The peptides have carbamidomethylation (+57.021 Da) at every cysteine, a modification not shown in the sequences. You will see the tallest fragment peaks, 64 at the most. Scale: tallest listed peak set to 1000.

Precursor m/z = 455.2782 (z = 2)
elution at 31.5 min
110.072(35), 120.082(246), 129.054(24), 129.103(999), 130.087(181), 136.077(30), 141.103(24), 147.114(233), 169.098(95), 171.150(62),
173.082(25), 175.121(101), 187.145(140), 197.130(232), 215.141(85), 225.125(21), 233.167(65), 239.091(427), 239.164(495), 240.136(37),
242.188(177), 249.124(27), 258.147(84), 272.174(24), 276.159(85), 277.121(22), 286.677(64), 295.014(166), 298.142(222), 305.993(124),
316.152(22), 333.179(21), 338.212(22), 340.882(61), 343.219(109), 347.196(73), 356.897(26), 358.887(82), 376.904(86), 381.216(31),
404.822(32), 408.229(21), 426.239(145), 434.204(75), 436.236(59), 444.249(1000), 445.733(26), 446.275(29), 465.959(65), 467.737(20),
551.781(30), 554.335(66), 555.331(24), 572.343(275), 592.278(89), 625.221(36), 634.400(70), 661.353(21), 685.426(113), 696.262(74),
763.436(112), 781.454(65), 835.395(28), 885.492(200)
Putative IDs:
  (pyro)-QILKPAEK [high, 99%]
Chemical formula: C42H72N10O12
Calculated mass: 908.5331 Da
Error: +9.6 ppm
Cleavages seen: 6 of 7
Organism: Homo sapiens
Precursor neutral mass: 908.542 Da
Order not fixed by the main ion series: Q1-I2
Peak annotations:
* 444.249 = y4
* 129.103 = y1-H2O
* 572.343 = y5
* 147.114 = y1
* 197.130 = a2
* 298.142 = int PAE
* 130.087 = y1-NH3
* 426.239 = y4-H2O
* 685.426 = y6
* 763.436 = b7
* 343.219 = y6^2
* 276.159 = y2
* 258.147 = y2-H2O
* 347.196 = y3
* 634.400 = b6
* 554.335 = y5-H2O
* 286.677 = y5^2
* 446.275 = parent-H2O^2
* 338.212 = b3
* 225.125 = b2

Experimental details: The sample under study is from Homo sapiens. Spectra were acquired by HCD fragmentation.